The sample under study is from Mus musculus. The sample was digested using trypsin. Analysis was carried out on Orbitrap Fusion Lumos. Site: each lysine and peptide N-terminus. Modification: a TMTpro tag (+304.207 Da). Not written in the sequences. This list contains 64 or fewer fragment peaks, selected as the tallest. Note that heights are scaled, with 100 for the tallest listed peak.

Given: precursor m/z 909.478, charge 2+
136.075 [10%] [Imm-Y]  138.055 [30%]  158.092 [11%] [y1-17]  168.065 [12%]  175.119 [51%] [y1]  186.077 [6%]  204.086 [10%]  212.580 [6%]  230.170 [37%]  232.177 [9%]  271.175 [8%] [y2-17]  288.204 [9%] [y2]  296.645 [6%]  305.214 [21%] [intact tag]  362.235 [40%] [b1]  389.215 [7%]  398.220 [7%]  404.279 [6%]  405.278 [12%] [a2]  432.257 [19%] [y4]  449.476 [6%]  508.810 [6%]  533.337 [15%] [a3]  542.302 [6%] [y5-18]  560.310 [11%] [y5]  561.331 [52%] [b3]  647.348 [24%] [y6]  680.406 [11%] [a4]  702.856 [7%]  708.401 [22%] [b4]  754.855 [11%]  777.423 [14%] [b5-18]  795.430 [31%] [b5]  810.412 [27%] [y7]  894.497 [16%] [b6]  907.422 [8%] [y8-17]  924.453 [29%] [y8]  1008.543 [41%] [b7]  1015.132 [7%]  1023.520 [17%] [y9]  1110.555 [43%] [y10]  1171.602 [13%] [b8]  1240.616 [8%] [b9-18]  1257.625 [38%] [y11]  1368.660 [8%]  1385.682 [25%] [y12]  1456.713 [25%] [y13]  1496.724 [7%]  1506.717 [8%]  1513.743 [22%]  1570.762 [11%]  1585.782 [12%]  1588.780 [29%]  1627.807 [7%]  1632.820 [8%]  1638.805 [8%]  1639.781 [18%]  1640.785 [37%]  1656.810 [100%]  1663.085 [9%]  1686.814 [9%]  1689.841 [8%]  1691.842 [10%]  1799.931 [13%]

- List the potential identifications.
  GAQFSVNYSQGSLR
Confidence: high
Alternatives: none found